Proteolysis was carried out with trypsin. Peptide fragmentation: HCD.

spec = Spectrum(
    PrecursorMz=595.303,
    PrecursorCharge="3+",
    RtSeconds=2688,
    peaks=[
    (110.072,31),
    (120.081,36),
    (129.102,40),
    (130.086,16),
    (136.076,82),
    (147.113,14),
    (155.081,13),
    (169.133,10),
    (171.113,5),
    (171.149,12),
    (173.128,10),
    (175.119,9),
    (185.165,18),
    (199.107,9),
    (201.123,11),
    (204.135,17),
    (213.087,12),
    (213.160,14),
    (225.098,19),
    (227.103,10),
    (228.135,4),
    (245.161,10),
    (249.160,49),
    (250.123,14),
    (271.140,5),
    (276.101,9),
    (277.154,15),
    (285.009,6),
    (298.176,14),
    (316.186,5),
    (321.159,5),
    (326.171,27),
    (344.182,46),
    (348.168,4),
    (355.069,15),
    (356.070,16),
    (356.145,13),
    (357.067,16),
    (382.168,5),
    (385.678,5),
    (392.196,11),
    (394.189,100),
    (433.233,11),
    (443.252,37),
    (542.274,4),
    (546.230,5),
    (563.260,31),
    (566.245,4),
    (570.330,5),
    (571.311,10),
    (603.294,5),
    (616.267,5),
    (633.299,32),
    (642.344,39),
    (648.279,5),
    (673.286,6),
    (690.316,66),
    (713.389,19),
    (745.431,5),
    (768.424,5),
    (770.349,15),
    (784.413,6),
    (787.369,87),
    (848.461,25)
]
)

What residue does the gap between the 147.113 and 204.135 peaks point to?
The observed gap, 57.022, agrees with the residue mass of glycine (G), 57.021.

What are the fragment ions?
y_1-H2O+ 129.102 | y_1-NH3+ 130.086 | y_1+ 147.113 | int(PG) 155.081 | int(SI-CO) 173.128 | int(IV-CO) 185.165 | int(SI) 201.123 | y_2+ 204.135 | b_2-H2O+ 213.087 | int(IV) 213.160 | int(VQ) 228.135 | int(QAA) 271.140 | a_3+ 316.186 | b_3-H2O+ 326.171 | b_3+ 344.182 | y_9-NH3++ 385.678 | y_9++ 394.189 | b_4+ 443.252 | y_14-NH3++ 563.260 | b_5+ 571.311 | y_7-NH3+ 616.267 | y_7+ 633.299 | b_6+ 642.344 | y_8-NH3+ 673.286 | y_8+ 690.316 | b_7+ 713.389 | y_9-NH3+ 770.349 | b_8+ 784.413 | y_9+ 787.369

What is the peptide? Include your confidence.
- (ac)-TSIVQAAAGGVPGGGSNNGK - secure

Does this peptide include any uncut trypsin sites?
No, none.

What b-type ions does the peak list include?
b3, b4, b5, b6, b7 and b8.